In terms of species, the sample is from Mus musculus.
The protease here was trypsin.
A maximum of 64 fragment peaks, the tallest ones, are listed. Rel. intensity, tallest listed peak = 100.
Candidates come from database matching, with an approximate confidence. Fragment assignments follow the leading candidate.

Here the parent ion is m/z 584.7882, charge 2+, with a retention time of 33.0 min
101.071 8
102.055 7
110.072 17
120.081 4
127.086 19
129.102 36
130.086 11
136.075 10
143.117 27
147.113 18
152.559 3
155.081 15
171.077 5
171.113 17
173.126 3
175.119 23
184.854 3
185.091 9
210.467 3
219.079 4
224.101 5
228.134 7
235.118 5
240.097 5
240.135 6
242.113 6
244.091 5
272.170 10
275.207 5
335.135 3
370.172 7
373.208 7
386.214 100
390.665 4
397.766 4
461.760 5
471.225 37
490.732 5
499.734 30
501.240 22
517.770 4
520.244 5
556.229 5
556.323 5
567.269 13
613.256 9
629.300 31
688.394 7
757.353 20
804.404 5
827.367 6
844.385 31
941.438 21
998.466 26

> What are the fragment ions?
- 175.119: y1
- 386.214: y3
- 501.240: y4
- 629.300: y5
- 757.353: y6
- 844.385: y7
- 941.438: y8
- 471.225: y8^2
- 998.466: y9
- 499.734: y9^2
- 171.113: b2
- 228.134: b3
- 370.172: y6-H2O^2
- 827.367: y7-NH3
- 490.732: y9-H2O^2
- 143.117: a2
- 127.086: int. GP-CO
- 155.081: int. GP
- 185.091: int. PS
- 224.101: int. GPS-H2O
- 242.113: int. GPS
- 244.091: int. QD
- 101.071: immonium Q

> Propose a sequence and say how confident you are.
GLGPSQQDPNR (99%)